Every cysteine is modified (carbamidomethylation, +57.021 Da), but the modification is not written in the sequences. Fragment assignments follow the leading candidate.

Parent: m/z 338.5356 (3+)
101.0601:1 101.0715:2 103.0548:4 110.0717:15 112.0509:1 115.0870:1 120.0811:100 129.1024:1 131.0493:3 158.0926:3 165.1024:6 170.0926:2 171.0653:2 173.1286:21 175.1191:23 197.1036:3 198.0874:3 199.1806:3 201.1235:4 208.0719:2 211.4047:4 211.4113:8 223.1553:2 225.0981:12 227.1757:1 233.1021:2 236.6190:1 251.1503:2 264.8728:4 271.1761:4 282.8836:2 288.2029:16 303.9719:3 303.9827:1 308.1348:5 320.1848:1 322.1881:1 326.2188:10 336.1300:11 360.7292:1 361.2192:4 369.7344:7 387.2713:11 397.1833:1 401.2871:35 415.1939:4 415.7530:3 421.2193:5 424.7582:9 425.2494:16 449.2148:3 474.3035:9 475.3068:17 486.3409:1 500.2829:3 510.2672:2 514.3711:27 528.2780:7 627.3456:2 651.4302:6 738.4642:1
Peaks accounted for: 175.1191 -> y1 +R, 288.2029 -> y2 +I, 401.2871 -> y3 +I, 514.3711 -> y4 +I, 651.4302 -> y5 +H, 326.2188 -> y5^2, 738.4642 -> y6 +S, 369.7344 -> y6^2, 158.0926 -> y1-NH3, 271.1761 -> y2-NH3, 360.7292 -> y6-H2O^2, 361.2192 -> y6-NH3^2, 424.7582 -> y7-H2O^2, 425.2494 -> y7-NH3^2, 197.1036 -> internal SH-CO, 199.1806 -> internal II-CO, 223.1553 -> internal HI-CO, 225.0981 -> internal SH, 227.1757 -> internal II, 251.1503 -> internal HI, 101.0715 -> imm. Q, 110.0717 -> imm. H, 120.0811 -> imm. F
Likeliest peptide: FQSHIIIR
How sure: near certain
Calculated mass: 1012.5818 Da; Mass error: +3.1 ppm; Bond coverage: 6 of 7; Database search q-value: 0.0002; Organism: Mus musculus

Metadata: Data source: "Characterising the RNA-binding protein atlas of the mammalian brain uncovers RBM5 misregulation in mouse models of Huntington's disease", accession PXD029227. The sample was obtained from Mus musculus. Peptides were generated by digestion with trypsin. Peptides were fragmented with HCD.